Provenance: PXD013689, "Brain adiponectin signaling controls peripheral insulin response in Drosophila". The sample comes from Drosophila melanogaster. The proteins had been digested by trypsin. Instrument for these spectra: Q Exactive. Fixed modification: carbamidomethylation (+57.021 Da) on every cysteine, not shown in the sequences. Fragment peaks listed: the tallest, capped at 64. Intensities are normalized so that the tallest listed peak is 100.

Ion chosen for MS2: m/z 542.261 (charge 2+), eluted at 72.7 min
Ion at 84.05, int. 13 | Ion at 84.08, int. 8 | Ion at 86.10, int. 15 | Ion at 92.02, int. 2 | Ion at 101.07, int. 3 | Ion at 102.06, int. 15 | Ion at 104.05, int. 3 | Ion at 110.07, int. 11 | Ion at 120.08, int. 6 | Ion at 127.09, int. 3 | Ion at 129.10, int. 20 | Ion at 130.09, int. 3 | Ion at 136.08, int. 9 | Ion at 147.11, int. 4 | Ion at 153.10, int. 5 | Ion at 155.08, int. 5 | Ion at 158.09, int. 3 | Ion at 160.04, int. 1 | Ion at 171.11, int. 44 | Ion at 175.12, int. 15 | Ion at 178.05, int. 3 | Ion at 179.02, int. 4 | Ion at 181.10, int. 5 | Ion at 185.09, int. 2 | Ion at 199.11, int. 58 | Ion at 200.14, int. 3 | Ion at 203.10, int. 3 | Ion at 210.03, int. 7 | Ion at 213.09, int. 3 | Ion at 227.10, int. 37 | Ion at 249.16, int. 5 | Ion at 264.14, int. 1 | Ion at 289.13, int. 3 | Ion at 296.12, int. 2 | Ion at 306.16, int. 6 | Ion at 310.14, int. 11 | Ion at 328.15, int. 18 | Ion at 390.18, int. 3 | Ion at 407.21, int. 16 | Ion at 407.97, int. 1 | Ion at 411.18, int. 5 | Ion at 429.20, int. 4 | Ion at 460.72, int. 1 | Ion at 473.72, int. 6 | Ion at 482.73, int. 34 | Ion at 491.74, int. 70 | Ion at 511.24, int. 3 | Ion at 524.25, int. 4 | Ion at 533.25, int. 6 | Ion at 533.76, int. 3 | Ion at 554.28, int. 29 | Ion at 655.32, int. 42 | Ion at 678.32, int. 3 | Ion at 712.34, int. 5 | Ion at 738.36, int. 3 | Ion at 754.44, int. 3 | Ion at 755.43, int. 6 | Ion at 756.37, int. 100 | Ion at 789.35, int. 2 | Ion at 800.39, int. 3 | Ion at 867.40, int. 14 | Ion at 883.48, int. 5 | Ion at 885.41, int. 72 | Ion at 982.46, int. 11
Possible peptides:
1) TPETTFTMR (99%)
Modified residues: none; Formula: C46H74N12O16S; Monoisotopic mass: 1082.5066 Da; Intensity explained: 80%; Cleavages seen: 8 of 8; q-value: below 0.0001; Measured neutral mass: 1082.507 Da; Order not shown by the fragments: none
Peak identities:
756.37 y6
885.41 y7
491.74 y8^2
199.11 b2
171.11 a2
655.32 y5
227.10 internal PE
482.73 y8-18^2
554.28 y4
328.15 b3
407.21 y3
175.12 y1
102.06 E immonium
867.40 y7-18
84.05 E-18 immonium
982.46 y8
310.14 b3-18
306.16 y2
533.25 precursor-18^2
120.08 F immonium
411.18 b4-18
181.10 b2-18
429.20 b4
158.09 y1-17
738.36 y6-18
203.10 internal TT
289.13 y2-17
390.18 y3-17
104.05 M immonium
185.09 internal TT-18